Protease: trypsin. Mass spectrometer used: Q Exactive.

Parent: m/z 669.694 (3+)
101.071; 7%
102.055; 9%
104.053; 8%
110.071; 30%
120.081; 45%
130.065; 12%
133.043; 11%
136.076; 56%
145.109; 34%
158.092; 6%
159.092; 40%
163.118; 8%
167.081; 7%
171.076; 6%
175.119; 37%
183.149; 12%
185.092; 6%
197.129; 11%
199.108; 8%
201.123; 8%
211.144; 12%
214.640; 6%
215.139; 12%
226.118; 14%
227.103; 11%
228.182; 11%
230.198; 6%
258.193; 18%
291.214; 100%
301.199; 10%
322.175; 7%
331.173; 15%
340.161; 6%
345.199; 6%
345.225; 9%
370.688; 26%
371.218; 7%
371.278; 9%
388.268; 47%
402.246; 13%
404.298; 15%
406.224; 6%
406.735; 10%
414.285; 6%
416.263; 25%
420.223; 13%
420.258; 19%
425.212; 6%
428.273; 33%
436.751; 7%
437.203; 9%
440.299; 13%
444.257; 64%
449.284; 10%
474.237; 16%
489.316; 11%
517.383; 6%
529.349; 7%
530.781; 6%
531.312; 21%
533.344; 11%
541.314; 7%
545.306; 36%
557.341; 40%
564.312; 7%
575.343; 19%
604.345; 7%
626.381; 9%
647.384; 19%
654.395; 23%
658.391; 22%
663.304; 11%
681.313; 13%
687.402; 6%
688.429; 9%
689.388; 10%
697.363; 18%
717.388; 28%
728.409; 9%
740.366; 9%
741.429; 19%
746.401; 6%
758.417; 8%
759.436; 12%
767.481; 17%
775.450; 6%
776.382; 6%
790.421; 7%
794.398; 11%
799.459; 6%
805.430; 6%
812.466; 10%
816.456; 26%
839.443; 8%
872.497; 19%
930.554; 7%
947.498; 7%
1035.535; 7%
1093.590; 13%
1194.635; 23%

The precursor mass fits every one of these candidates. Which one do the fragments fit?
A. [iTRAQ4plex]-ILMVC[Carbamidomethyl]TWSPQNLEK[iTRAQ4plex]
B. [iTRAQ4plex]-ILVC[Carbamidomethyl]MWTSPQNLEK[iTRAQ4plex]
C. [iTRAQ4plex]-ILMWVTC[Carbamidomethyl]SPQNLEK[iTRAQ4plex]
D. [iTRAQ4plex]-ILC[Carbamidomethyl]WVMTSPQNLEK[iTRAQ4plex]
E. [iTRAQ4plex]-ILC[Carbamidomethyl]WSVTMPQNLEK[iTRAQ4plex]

D

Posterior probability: 99%
Peak annotations: [(101.071, "Imm-Q"), (102.055, "Imm-E"), (104.053, "Imm-M"), (133.043, "Imm-C(cam)"), (145.109, "cleaved tag"), (159.092, "Imm-W"), (230.198, "a1"), (258.193, "b1"), (291.214, "y1"), (340.161, "int. PQN"), (371.278, "b2"), (402.246, "y2-H2O"), (420.258, "y2"), (436.751, "y6++"), (531.312, "b3"), (533.344, "y3"), (647.384, "y4"), (717.388, "b4"), (758.417, "y5-NH3"), (775.450, "y5"), (816.456, "b5"), (872.497, "y6"), (947.498, "b6")]